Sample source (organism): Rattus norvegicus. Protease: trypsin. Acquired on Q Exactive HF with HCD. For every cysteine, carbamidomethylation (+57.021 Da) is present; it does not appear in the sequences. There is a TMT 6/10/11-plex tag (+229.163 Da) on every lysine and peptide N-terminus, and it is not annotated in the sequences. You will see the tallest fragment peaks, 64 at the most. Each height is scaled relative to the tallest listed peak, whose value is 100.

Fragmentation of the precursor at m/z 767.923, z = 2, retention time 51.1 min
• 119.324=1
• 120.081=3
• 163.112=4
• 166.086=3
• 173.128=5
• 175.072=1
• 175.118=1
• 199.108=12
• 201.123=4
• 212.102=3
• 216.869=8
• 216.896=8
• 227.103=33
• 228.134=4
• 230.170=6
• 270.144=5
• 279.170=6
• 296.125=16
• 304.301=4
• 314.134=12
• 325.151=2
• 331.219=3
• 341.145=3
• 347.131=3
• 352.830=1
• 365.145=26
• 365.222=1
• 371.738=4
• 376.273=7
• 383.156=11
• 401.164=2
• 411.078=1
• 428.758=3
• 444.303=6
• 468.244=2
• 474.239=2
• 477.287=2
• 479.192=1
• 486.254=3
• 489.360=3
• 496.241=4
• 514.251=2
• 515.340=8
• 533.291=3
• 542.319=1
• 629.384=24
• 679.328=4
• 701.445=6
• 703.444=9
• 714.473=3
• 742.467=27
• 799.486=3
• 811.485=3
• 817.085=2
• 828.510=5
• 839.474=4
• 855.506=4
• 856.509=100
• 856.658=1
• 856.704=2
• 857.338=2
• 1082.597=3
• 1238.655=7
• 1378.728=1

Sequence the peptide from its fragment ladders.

Neutral precursor mass: 1533.831 Da, from m/z 767.923 at charge 2+.

y ladder (C-terminus first), start = water + proton (19.018):
y1 166.086: +147.068 = F
y2 279.170: +113.084 = L/I
y(n) 679.328: +400.158 = an unresolved gap
Subtracting the last y ion from MH+: 855.51 = an unresolved gap

b ions in order from the N-terminus, measured from a proton (1.007):
b1 331.219: +330.212 = T with the terminal +229.16
b2 444.303: +113.084 = L/I
b3 515.340: +71.037 = A
b4 629.384: +114.044 = N
b5 742.467: +113.083 = L/I
b6 856.509: +114.042 = N
b8 1082.597: +226.088 = a gap that fits E + P (order open)

Joining the ladders at b 1082.597 and y 279.170: 174.08 = perhaps S + S

These singly charged ions give only part of the sequence: TLANLN[gap 226.088][gap 174.08]LF. Leu and Ile weigh the same, so both are written L.

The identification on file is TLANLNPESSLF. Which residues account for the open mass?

226.088 = PE (calculated 226.095)
174.08 = SS (calculated 174.064)
Its calculated mass is 1533.824 Da, and the precursor gives 1533.831.

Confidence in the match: 0.99
Labelled peaks: [(120.081, "F immonium"), (166.086, "y1"), (173.128, "internal SL-CO"), (175.072, "internal SS"), (199.108, "internal PE-CO"), (201.123, "internal SL"), (212.102, "internal NP"), (227.103, "internal PE"), (228.134, "internal NL"), (230.170, "whole tag"), (279.170, "y2"), (296.125, "internal PES-H2O"), (314.134, "internal PES"), (331.219, "b1"), (341.145, "internal NPE"), (444.303, "b2"), (514.251, "internal PESSL"), (515.340, "b3"), (629.384, "b4"), (679.328, "y6"), (714.473, "a5"), (742.467, "b5"), (828.510, "a6"), (856.509, "b6"), (1082.597, "b8"), (1238.655, "b10-H2O")]